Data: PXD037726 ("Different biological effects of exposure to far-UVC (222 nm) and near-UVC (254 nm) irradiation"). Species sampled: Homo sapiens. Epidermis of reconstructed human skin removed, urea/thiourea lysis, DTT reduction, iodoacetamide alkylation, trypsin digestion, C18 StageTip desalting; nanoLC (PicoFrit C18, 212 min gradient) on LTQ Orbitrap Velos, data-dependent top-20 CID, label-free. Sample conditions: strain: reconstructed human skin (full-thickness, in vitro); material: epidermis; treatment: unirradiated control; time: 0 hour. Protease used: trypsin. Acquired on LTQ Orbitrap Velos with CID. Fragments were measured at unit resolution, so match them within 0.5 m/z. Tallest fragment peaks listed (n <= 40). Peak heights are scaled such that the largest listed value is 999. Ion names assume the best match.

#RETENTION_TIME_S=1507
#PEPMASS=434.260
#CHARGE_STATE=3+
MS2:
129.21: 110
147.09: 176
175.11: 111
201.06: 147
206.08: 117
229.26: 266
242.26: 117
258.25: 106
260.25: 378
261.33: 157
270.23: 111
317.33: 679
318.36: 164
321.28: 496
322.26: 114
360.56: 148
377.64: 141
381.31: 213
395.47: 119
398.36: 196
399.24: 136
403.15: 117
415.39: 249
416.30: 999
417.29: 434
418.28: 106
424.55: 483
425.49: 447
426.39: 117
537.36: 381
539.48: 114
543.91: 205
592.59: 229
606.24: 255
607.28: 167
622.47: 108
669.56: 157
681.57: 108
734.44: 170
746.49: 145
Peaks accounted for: 147.09 (y1) | 398.36 (y4) | 539.48 (b6)
Rank 1: LPASGLPGPLPPGK
Confidence: 0.60
Neutral mass: 1299.758 Da